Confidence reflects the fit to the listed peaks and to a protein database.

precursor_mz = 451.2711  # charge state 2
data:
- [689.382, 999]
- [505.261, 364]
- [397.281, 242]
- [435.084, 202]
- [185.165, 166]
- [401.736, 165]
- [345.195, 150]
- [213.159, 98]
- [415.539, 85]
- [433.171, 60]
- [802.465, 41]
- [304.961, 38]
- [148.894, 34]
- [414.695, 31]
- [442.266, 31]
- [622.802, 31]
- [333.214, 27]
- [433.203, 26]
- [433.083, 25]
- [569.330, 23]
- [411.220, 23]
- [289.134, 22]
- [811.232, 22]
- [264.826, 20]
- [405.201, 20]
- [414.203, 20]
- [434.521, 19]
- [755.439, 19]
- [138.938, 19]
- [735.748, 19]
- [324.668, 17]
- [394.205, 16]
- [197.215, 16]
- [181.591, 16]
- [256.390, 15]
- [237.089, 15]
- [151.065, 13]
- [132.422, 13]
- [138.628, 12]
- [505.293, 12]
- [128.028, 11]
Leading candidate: VIK[+56.0262]GDSVK
Conf.: fairly confident, 90%
PTMs: propionylation on K3
Formula: C40H72N10O13
Theoretical neutral mass: 900.5280 Da
Mass error: -0.4 ppm
Share of listed intensity explained: 72%
Backbone bonds with an ion: 4 of 7
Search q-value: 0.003
Measured neutral mass: 900.528 Da
Order taken from the database: G4-D5, S6-K8
Peak annotations: 185.165 is a(2) | 213.159 is b(2) | 333.214 is y(3) | 345.195 is y(6)²⁺ | 397.281 is b(3) | 401.736 is y(7)²⁺ | 442.266 is parent-H2O²⁺ | 505.261 is y(5) | 569.330 is b(5) | 689.382 is y(6) | 802.465 is y(7)

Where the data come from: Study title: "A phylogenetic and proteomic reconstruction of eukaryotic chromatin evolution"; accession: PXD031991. Conditions of this sample: organism: Acanthamoeba castellanii; extract: acid-extracted histones. Protease: trypsin. Setup: Orbitrap Fusion Lumos, CID.